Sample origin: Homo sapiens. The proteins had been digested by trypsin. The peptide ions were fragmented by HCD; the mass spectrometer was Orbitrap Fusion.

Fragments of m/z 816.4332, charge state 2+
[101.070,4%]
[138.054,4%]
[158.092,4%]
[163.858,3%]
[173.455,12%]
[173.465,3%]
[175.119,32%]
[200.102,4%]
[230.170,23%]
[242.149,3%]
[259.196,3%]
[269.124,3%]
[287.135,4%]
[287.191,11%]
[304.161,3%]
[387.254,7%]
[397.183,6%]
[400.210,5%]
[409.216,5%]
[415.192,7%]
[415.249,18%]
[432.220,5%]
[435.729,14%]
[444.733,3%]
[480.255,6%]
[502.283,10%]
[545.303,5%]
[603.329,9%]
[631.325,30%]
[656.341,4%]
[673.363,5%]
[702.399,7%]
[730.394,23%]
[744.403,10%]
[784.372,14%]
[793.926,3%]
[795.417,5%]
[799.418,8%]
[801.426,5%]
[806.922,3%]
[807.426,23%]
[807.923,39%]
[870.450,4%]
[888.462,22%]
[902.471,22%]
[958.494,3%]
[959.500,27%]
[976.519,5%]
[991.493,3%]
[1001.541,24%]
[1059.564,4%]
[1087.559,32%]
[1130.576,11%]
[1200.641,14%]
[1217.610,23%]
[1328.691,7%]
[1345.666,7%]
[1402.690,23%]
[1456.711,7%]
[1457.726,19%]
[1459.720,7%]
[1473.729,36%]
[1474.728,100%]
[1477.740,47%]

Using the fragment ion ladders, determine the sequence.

Precursor at m/z 816.4332 and 2+, hence neutral mass 1630.852 Da.

y ladder from the C-terminus, baseline water + proton = 19.018:
y1 175.119: +156.101 = R
y2 304.161: +129.042 = E
y3 432.220: +128.059 = Q
y4 545.303: +113.083 = L/I
y5 673.363: +128.060 = Q
y6 744.403: +71.040 = A
y8 902.471: +158.068 = a mass that would fit A + S, or G + T
y9 1001.541: +99.070 = V
y10 1130.576: +129.035 = E
y11 1217.610: +87.034 = S
y12 1345.666: +128.056 = Q
Final y -> MH+: 286.19 = G with the terminal +229.16

b fragments, read from the N-terminus, starting with one proton (1.007):
b1 287.191: +286.184 = G with the terminal +229.16
b2 415.249: +128.058 = Q
b3 502.283: +87.034 = S
b4 631.325: +129.042 = E
b5 730.394: +99.069 = V
b7 888.462: +158.068 = a mass that would fit A + S, or G + T
b8 959.500: +71.038 = A
b9 1087.559: +128.059 = Q
b10 1200.641: +113.082 = L/I
b11 1328.691: +128.050 = Q
Going from the last b ion to the whole peptide (MH+ minus water): 285.16 = a mass that would fit E + R, or V + W

So far the sequence reads (tmt)-GQSEV[gap 158.068]AQLQER, with masses in place of the unread parts. Any L could be I.

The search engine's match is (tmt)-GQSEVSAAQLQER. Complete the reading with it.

SA weighs 158.069, for the gap of 158.068.
Whole peptide: calculated 1630.848 Da, measured 1630.852.

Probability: 99%
Fragment matches: 101.070 immonium Q, 158.092 y1-17, 175.119 y1, 200.102 AQ internal, 230.170 cleaved tag, 242.149 QL internal, 259.196 a1, 287.135 y2-17, 287.191 b1, 304.161 y2, 387.254 a2, 415.192 y3-17, 415.249 b2, 432.220 y3, 502.283 b3, 545.303 y4, 603.329 a4, 631.325 b4, 656.341 y5-17, 673.363 y5, 702.399 a5, 730.394 b5, 744.403 y6, 799.418 b6-18, 807.426 precursor-18(2+), 807.923 precursor-17(2+), 870.450 b7-18, 888.462 b7, 902.471 y8, 959.500 b8, 1001.541 y9, 1059.564 a9, 1087.559 b9, 1130.576 y10, 1200.641 b10, 1217.610 y11, 1328.691 b11, 1345.666 y12